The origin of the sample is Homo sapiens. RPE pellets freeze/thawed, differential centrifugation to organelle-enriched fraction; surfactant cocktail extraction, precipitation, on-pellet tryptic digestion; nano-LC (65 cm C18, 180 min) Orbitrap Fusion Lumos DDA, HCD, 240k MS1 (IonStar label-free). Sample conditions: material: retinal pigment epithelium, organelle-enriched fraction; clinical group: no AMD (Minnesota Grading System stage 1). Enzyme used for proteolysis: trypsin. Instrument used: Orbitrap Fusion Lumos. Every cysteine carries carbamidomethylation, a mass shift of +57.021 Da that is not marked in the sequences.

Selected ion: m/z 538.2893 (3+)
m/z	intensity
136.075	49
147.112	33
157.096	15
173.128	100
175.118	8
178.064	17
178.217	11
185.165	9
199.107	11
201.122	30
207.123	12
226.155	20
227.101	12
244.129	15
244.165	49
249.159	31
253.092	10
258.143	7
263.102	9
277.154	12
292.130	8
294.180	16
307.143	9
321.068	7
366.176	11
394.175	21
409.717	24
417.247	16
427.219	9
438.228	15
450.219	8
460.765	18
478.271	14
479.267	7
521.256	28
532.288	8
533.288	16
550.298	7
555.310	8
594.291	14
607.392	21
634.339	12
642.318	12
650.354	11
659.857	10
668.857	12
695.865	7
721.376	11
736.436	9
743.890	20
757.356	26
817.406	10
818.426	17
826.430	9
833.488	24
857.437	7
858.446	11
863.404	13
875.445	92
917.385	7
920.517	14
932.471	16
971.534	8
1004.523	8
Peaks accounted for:
* 136.075 = immonium Y
* 244.165 = y2
* 147.112 = y1
* 249.159 = a2
* 226.155 = y2-H2O
* 478.271 = y4
* 642.318 = b5
* 277.154 = b2
* 668.857 = y12 2+
* 650.354 = y6
* 366.176 = LDH internal
* 858.446 = y8
* 659.857 = y12-H2O 2+
* 826.430 = b7
* 971.534 = y9
* 532.288 = precursor-H2O 3+
Interpretation: YLDHLLAHTAPHPK (confidence 99%)
Chemical formula: C75H113N21O19; Explained intensity: 27%; Bonds covered: 8 of 13; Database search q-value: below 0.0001; Observed mass: 1611.846 Da; Residues the ladder does not order: Y1-L2, D3-L5, T9-A10, P11-H12